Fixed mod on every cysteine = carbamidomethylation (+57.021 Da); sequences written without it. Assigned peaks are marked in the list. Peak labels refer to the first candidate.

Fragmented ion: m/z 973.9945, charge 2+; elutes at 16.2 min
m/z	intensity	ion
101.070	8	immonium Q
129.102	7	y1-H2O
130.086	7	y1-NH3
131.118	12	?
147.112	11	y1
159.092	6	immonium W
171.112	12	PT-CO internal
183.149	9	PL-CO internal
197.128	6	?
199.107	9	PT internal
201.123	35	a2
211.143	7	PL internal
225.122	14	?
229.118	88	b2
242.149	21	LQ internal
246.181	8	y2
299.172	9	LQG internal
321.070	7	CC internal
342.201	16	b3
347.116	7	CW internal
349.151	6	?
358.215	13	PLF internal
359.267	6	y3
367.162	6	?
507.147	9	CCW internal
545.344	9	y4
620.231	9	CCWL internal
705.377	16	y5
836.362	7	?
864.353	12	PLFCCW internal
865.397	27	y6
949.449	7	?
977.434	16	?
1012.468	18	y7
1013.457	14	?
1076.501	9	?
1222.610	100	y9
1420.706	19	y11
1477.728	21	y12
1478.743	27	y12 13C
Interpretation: VELQGPTPLFCCWLVK, high, 99%
Molecular formula: C90H139N21O23S2; Calculated monoisotopic mass: 1945.9794 Da; Error: -2.5 ppm; Bonds covered: 12 of 15; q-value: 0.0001; Stretches of unproven order: V1-E2, P6-T7, P8-L9

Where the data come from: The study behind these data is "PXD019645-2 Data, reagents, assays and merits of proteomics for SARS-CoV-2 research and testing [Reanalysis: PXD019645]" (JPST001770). Cleavage enzyme: trypsin. Data acquired on Orbitrap Fusion Lumos.